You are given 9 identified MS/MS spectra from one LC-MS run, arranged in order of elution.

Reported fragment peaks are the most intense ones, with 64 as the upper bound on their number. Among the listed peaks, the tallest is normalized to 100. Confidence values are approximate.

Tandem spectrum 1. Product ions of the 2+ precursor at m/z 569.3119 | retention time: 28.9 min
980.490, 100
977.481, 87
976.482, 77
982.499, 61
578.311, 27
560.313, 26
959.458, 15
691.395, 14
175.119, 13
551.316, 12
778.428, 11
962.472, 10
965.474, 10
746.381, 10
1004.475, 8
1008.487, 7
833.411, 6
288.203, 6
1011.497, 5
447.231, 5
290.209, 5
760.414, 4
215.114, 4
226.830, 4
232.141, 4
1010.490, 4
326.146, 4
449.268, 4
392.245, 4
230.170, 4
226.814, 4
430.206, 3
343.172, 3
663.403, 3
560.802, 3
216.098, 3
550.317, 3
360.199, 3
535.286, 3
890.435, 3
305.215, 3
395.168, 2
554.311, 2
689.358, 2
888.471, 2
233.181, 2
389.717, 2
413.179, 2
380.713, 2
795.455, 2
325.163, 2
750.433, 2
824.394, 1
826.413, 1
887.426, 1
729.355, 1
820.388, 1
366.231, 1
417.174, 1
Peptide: [TMTpro]-SGELSQGR
Estimated probability: 99%
Calculated mass: 1136.6110 Da; Intensity explained: 25%; Cleavages seen: 7 of 7; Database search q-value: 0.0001; Order not shown by the fragments: none
Fragment assignments: 578.31 is b3, 560.31 is y5, 691.40 is b4, 175.12 is y1, 778.43 is b5, 746.38 is y7, 447.23 is y4, 760.41 is b5-H2O, 215.11 is y2-NH3, 232.14 is y2, 449.27 is b2, 392.25 is b1, 430.21 is y4-NH3, 343.17 is y3-NH3, 663.40 is a4, 560.80 is precursor-NH3(2+), 550.32 is a3, 360.20 is y3, 305.22 is intact tag, 689.36 is y6, 888.47 is b6-H2O, 750.43 is a5, 729.36 is y7-NH3

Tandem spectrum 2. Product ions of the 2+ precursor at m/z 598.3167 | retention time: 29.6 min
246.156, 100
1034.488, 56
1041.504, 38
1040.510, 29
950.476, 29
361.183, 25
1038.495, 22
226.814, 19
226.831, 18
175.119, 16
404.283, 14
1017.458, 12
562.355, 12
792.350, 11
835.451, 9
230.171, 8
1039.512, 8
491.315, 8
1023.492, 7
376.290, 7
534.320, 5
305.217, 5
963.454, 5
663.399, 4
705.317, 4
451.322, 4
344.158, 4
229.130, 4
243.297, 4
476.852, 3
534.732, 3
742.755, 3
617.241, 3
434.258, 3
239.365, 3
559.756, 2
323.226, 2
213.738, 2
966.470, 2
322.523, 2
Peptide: [TMTpro]-VSATGDDAR
Estimated probability: 99%
Calculated mass: 1194.6165 Da; Intensity explained: 49%; Cleavages seen: 7 of 8; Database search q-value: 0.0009; Order not shown by the fragments: G5-D6
Fragment assignments: 246.16 is y2, 950.48 is b7, 361.18 is y3, 175.12 is y1, 404.28 is b1, 562.36 is b3, 792.35 is y8, 835.45 is b6, 491.32 is b2, 376.29 is a1, 305.22 is intact tag, 663.40 is b4, 705.32 is y7, 344.16 is y3-NH3, 229.13 is y2-NH3

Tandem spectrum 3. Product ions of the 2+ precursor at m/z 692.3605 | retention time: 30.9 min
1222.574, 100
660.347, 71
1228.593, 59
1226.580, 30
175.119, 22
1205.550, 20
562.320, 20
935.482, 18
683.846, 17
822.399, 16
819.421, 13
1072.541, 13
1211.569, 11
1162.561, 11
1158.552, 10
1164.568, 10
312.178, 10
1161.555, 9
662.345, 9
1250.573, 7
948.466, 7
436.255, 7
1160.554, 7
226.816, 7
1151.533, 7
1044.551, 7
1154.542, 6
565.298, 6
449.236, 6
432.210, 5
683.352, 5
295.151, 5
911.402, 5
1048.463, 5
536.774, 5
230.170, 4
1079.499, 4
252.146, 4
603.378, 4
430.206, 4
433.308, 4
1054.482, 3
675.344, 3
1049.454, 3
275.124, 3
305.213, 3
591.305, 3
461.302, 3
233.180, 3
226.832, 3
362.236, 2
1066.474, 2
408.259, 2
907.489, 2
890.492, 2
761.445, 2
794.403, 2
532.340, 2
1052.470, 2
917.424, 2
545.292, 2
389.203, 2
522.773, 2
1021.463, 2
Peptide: [TMTpro]-MEQELHHR
Estimated probability: 99%
Calculated mass: 1382.7050 Da; Intensity explained: 31%; Cleavages seen: 6 of 7; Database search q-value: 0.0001; Order not shown by the fragments: Q3-E4
Fragment assignments: 175.12 is y1, 562.32 is y4, 935.48 is b5, 683.85 is precursor-NH3(2+), 822.40 is b4, 819.42 is y6, 1072.54 is b6, 312.18 is y2, 948.47 is y7, 436.26 is b1, 1044.55 is a6, 565.30 is b2, 449.24 is y3, 432.21 is y3-NH3, 683.35 is precursor-H2O(2+), 295.15 is y2-NH3, 536.77 is b6(2+), 675.34 is b3-H2O, 305.21 is intact tag, 408.26 is a1, 907.49 is a5, 794.40 is a4, 545.29 is y4-NH3
Probable co-eluting peptide: [TMTpro]-GVAASAEGM[Oxidation]DR, 2+, precursor 692.35. Ions: 461.30 is b2, 532.34 is b3, 603.38 is b4, 761.45 is b6, 890.49 is b7

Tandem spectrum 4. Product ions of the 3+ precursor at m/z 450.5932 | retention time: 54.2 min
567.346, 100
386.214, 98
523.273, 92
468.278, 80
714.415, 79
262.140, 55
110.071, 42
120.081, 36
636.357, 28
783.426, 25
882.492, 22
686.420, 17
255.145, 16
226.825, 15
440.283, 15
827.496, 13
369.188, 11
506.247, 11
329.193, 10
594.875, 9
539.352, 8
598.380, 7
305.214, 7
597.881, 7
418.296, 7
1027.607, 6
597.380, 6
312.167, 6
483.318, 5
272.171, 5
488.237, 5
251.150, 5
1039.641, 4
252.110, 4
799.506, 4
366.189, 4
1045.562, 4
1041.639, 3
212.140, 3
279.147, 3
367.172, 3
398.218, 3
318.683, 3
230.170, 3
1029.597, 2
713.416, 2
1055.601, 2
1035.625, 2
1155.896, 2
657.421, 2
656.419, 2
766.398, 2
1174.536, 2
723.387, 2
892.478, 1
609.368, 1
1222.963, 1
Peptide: [TMTpro]-YVFIHGGPR
Estimated probability: 99%
Calculated mass: 1348.7576 Da; Intensity explained: 87%; Cleavages seen: 7 of 8; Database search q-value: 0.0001; Order not shown by the fragments: P8-R9
Fragment assignments: 567.35 is b2, 386.21 is y4, 523.27 is y5, 468.28 is b1, 714.42 is b3, 262.14 is y5(2+), 110.07 is Imm-H, 120.08 is Imm-F, 636.36 is y6, 783.43 is y7, 882.49 is y8, 686.42 is a3, 255.15 is y2-NH3, 440.28 is a1, 827.50 is b4, 369.19 is y4-NH3, 506.25 is y5-NH3, 329.19 is y3, 539.35 is a2, 305.21 is intact tag, 312.17 is y3-NH3, 272.17 is y2, 251.15 is int IH, 252.11 is int HGG, 799.51 is a4, 398.22 is int FIH, 318.68 is y6(2+), 766.40 is y7-NH3

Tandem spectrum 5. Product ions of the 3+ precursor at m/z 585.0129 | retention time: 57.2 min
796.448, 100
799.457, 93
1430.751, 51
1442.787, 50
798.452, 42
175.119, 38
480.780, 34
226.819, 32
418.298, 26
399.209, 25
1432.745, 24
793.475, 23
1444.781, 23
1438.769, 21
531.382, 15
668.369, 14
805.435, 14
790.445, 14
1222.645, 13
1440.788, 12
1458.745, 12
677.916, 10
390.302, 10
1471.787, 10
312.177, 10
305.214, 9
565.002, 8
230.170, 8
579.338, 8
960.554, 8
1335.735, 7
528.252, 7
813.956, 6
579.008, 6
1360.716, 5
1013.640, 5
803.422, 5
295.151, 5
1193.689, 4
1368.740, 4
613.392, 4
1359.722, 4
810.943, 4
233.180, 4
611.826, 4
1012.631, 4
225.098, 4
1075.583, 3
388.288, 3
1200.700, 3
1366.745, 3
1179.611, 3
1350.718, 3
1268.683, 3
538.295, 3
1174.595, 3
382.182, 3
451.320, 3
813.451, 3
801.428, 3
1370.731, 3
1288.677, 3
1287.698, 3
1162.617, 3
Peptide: [TMTpro]-LIFDK[TMTpro]ESHR
Estimated probability: 99%
Calculated mass: 1752.0179 Da; Intensity explained: 32%; Cleavages seen: 8 of 8; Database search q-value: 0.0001; Order not shown by the fragments: none
Fragment assignments: 175.12 is y1, 480.78 is y5(2+), 418.30 is b1, 399.21 is y3, 793.48 is b4, 531.38 is b2, 668.37 is y8(2+), 1222.65 is y7, 677.92 is b6(2+), 390.30 is a1, 312.18 is y2, 305.21 is intact tag, 579.34 is precursor-NH3(3+), 960.55 is y5, 1335.74 is y8, 528.25 is y4, 579.01 is precursor-H2O(3+), 295.15 is y2-NH3, 613.39 is b5(2+), 611.83 is y7(2+), 1075.58 is y6, 538.30 is y6(2+), 382.18 is y3-NH3

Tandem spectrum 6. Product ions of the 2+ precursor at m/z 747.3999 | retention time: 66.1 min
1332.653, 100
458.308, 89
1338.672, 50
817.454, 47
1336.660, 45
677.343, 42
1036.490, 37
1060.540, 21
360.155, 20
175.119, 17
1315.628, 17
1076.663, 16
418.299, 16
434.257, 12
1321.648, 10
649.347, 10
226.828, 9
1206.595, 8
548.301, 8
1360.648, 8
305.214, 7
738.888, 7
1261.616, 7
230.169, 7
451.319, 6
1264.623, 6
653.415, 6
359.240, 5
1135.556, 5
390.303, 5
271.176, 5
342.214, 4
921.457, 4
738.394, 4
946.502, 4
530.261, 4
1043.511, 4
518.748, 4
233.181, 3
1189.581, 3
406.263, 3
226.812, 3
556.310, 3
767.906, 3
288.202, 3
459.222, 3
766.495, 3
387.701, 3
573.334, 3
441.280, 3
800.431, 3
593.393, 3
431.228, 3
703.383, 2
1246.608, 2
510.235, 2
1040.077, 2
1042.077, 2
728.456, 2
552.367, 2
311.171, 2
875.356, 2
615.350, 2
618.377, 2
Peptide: [TMTpro]-ENEPFDVALR
Estimated probability: 99%
Calculated mass: 1492.7846 Da; Intensity explained: 52%; Cleavages seen: 8 of 9; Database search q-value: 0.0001; Order not shown by the fragments: P4-F5
Fragment assignments: 458.31 is y4, 817.45 is y7, 677.34 is b3, 1036.49 is b6, 1060.54 is y9, 360.16 is int PFD, 175.12 is y1, 434.26 is b1, 649.35 is a3, 1206.60 is b8, 548.30 is b2, 305.21 is intact tag, 738.89 is precursor-NH3(2+), 359.24 is y3, 1135.56 is b7, 271.18 is y2-NH3, 342.21 is y3-NH3, 921.46 is b5, 738.39 is precursor-H2O(2+), 946.50 is y8, 530.26 is int PFDVA, 1043.51 is y9-NH3, 406.26 is a1, 556.31 is y5-NH3, 288.20 is y2, 459.22 is int PFDV, 573.33 is y5, 441.28 is y4-NH3, 800.43 is y7-NH3, 703.38 is y6-NH3

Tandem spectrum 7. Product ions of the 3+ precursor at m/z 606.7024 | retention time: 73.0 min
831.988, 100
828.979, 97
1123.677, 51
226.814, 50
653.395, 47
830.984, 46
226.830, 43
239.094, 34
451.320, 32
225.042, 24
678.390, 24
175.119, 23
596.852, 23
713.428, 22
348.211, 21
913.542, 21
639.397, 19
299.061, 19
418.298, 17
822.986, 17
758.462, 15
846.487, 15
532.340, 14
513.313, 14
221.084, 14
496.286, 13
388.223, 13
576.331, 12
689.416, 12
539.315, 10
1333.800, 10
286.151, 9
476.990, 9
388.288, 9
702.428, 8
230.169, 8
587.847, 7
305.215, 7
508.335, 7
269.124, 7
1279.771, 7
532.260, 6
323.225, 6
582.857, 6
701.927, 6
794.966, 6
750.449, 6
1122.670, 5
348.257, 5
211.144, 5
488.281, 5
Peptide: [TMTpro]-YARPLSLSLPLQR
Estimated probability: 99%
Calculated mass: 1817.0848 Da; Intensity explained: 36%; Cleavages seen: 9 of 12; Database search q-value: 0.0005; Order not shown by the fragments: Y1-A2, P4-L5, S6-L7
Fragment assignments: 1123.68 is y10, 653.40 is b9(2+), 678.39 is b3-NH3, 175.12 is y1, 596.85 is b8(2+), 713.43 is y6, 348.21 is b3(2+), 913.54 is y8, 758.46 is b11(2+), 513.31 is y4, 496.29 is y4-NH3, 388.22 is b4-NH3(2+), 539.32 is b2, 1333.80 is y12-NH3, 286.15 is y2-NH3, 702.43 is b10(2+)+i, 587.85 is b8-H2O(2+), 305.22 is intact tag, 1279.77 is y11, 701.93 is b10(2+), 488.28 is b6-NH3(2+)

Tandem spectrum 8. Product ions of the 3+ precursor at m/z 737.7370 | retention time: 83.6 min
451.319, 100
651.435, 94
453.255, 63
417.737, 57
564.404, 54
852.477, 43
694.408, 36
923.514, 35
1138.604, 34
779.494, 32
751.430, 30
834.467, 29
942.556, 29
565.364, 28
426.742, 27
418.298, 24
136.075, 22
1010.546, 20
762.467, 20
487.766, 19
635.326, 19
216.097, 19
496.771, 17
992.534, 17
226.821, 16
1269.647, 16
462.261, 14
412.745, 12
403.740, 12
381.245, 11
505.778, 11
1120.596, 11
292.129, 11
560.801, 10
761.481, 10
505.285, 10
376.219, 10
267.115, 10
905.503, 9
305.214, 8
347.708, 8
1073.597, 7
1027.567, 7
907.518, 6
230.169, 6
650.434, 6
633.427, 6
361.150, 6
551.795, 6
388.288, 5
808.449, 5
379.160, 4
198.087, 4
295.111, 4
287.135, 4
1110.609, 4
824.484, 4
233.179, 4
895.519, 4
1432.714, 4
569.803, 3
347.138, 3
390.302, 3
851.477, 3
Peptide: [TMTpro]-LFEGTASQMYQSLK[TMTpro]
Estimated probability: 99%
Calculated mass: 2210.1902 Da; Intensity explained: 69%; Cleavages seen: 13 of 13; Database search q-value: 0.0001; Order not shown by the fragments: none
Fragment assignments: 451.32 is y1, 651.44 is y3, 564.40 is y2, 852.48 is b5, 694.41 is b3, 923.51 is b6, 1138.60 is b8, 779.49 is y4, 751.43 is b4, 834.47 is b5-H2O, 942.56 is y5, 565.36 is b2, 418.30 is b1, 136.08 is Imm-Y, 1010.55 is b7, 762.47 is y4-NH3, 216.10 is int SQ, 992.53 is b7-H2O, 1269.65 is b9, 381.25 is y4-H2O(2+), 1120.60 is b8-H2O, 292.13 is int YQ, 761.48 is y4-H2O, 267.12 is int MY-CO, 905.50 is b6-H2O, 305.21 is intact tag, 1073.60 is y6, 633.43 is y3-H2O, 361.15 is int YQS-H2O, 379.16 is int YQS, 198.09 is int SQ-H2O, 295.11 is int MY, 287.14 is int ASQ, 1110.61 is a8, 824.48 is a5, 895.52 is a6, 1432.71 is b10, 347.14 is int SQM, 390.30 is a1

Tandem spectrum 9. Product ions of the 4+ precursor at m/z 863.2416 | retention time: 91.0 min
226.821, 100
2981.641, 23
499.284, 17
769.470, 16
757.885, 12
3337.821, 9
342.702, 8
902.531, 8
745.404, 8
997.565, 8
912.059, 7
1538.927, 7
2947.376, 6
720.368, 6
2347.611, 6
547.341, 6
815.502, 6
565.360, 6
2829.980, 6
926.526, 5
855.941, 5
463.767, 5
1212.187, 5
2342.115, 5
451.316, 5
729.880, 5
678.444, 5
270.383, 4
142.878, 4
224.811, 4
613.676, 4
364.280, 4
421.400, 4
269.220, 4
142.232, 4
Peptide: [TMTpro]-LEHIEATETEGITALPGAIALLSHLNK[TMTpro]
Estimated probability: 90%
Calculated mass: 3448.9427 Da; Intensity explained: 44%; Cleavages seen: 12 of 26; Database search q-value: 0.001; Order not shown by the fragments: L1-E2, I4-E5, T7-G11, T13-L15, P16-L22
Fragment assignments: 2981.64 is b26-H2O, 499.28 is b6(2+), 769.47 is y12(2+), 757.89 is b11(2+), 342.70 is b3(2+), 902.53 is y5, 997.57 is b6, 912.06 is y15(2+), 720.37 is b10-H2O(2+), 547.34 is b2, 815.50 is y4, 565.36 is y2, 926.53 is b5, 855.94 is b13-H2O(2+), 463.77 is b5(2+), 451.32 is y1, 678.44 is y3

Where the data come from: Cleavage enzyme: trypsin. The instrument was Orbitrap Fusion Lumos.